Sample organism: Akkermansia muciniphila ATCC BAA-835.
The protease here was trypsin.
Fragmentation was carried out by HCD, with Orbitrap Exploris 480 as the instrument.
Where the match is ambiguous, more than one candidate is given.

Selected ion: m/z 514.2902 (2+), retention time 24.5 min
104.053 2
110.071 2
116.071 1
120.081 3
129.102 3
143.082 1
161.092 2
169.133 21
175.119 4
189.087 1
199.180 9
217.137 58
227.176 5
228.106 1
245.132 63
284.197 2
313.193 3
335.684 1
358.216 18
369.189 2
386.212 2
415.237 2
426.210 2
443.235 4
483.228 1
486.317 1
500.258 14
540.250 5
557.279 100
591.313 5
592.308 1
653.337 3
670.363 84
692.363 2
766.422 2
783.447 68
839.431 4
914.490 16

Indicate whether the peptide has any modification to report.
No modification to report.

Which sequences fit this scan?
IMILGGGPNR
Est. probability: 99%
Close rivals: none in contention

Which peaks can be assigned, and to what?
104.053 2 immonium M
110.071 2 n/a
116.071 1 n/a
120.081 3 n/a
129.102 3 n/a
143.082 1 n/a
161.092 2 n/a
169.133 21 n/a
175.119 4 y1
189.087 1 n/a
199.180 9 internal-IL-CO
217.137 58 a2
227.176 5 internal-IL
228.106 1 n/a
245.132 63 b2
284.197 2 internal-ILG
313.193 3 n/a
335.684 1 y7++
358.216 18 b3
369.189 2 y3-NH3
386.212 2 y3
415.237 2 internal-MILG
426.210 2 y4-NH3
443.235 4 y4
483.228 1 y5-NH3
486.317 1 n/a
500.258 14 y5
540.250 5 y6-NH3
557.279 100 y6
591.313 5 n/a
592.308 1 n/a
653.337 3 y7-NH3
670.363 84 y7
692.363 2 n/a
766.422 2 y8-NH3
783.447 68 y8
839.431 4 n/a
914.490 16 y9

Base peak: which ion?
The annotation at m/z 557.279 is y6, which stands for the last 6 residues (GGGPNR), charge 1+.